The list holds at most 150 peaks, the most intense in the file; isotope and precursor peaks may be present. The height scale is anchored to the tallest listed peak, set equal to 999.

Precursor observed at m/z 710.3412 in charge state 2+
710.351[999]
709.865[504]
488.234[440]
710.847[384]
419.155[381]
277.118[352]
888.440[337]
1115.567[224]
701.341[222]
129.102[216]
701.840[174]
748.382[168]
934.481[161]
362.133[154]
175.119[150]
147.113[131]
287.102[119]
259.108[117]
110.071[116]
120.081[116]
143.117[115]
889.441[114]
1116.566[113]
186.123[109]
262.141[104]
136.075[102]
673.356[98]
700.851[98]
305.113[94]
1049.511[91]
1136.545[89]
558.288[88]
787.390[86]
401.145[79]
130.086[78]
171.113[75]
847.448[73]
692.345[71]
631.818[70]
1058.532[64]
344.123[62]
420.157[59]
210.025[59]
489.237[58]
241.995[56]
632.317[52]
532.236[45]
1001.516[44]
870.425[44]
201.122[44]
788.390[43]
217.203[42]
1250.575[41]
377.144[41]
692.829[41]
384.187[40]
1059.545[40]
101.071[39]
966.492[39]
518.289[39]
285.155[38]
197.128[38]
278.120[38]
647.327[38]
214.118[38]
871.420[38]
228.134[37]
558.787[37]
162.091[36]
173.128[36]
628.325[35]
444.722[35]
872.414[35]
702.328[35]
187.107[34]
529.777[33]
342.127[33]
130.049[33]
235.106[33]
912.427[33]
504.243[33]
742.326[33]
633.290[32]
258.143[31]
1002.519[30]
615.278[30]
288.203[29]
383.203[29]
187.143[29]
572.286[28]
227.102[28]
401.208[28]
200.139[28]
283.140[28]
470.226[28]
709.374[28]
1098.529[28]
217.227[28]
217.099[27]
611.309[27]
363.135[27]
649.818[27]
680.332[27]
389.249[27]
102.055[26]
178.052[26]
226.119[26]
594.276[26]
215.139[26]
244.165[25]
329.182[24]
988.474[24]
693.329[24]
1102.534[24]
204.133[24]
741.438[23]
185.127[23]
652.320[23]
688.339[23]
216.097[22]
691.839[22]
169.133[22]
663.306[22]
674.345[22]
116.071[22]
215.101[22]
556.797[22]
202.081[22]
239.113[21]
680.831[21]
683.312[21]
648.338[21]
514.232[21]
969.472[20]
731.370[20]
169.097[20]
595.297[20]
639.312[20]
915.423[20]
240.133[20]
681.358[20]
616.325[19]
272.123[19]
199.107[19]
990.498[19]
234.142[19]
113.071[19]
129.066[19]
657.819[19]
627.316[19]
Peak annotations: 102.055 E immonium; 120.081 F immonium; 129.102 y1-H2O; 130.049 a1; 130.086 y1-NH3; 143.117 internal-GI-CO; 147.113 y1; 171.113 internal-GI; 186.123 internal-GK; 187.143 internal-IT-CO; 197.128 internal-IT-H2O; 199.107 internal-PE-CO; 215.139 internal-IT; 216.097 internal-TN; 227.102 internal-PE; 228.134 internal-GGI; 262.141 y2; 277.118 a2; 278.120 a2 iso1; 287.102 b2-H2O; 305.113 b2; 329.182 internal-ITN; 342.127 internal-PED; 344.123 b3-H2O; 362.133 b3; 363.135 b3 iso1; 401.145 b4-H2O; 419.155 b4; 420.157 b4 iso1; 444.722 y8++; 470.226 y4-H2O; 488.234 y4; 489.237 y4 iso1; 504.243 a5; 514.232 b5-H2O; 529.777 y10++; 532.236 b5; 558.288 y11++; 558.787 y11++ iso1; 615.278 b6-H2O; 616.325 y5; 631.818 y12++; 632.317 y12++ iso1; 633.290 b6; 673.356 y6; 701.341 precursor-H2O++; 701.840 precursor-H2O++ iso1; 787.390 y7; 788.390 y7 iso1; 870.425 y8-H2O; 888.440 y8; 889.441 y8 iso1; 915.423 b9-NH3; 1001.516 y9; 1002.519 y9 iso1; 1058.532 y10; 1059.545 y10 iso1; 1098.529 y11-NH3; 1115.567 y11; 1116.566 y11 iso1
Proposed sequence: [Acetyl]-DFGGITNGKPEDK (0.70)

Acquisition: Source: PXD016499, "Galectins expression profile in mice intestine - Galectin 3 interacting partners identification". Organism: Mus musculus. Sample details: strain: C57BL/6; material: jejunum enterocytes. The digesting enzyme was trypsin. Fragmentation = HCD.